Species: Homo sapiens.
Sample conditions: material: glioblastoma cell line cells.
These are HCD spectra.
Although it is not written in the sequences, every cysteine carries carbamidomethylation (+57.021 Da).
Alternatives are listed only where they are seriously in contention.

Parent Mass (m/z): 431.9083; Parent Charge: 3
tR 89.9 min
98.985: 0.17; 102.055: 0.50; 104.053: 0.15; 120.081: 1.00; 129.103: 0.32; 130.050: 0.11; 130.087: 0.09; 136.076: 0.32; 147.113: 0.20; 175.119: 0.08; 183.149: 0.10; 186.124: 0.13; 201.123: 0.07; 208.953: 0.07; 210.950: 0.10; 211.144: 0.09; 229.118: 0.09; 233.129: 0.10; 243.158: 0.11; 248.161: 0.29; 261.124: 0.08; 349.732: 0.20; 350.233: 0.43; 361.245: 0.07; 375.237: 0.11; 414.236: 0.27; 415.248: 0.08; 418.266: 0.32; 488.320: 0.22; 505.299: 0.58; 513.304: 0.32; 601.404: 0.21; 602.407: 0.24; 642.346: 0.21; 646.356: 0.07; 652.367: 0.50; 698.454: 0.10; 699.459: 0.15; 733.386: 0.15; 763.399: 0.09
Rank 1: GKLDVQ(+0.98)FSGLTK
Estimated probability: 99%
PTMs: deamidation on Q6 | Molecular formula: C58H96N14O19 | Calculated monoisotopic mass: 1292.6976 Da | Mass error: +4.2 ppm | Matched intensity: 54% | Observed mass: 1292.703 Da | Stretches of unproven order: G1-K2, L3-D4
Identified fragments: 120.08 -> Imm-F, 129.10 -> y1-18, 130.09 -> y1-17, 147.11 -> y1, 186.12 -> b2, 201.12 -> y4-17(2+), 229.12 -> int. LD, 248.16 -> y2, 361.25 -> y3, 414.24 -> b4, 418.27 -> y4, 505.30 -> y5, 513.30 -> b5, 642.35 -> b6, 652.37 -> y6, 763.40 -> y7-18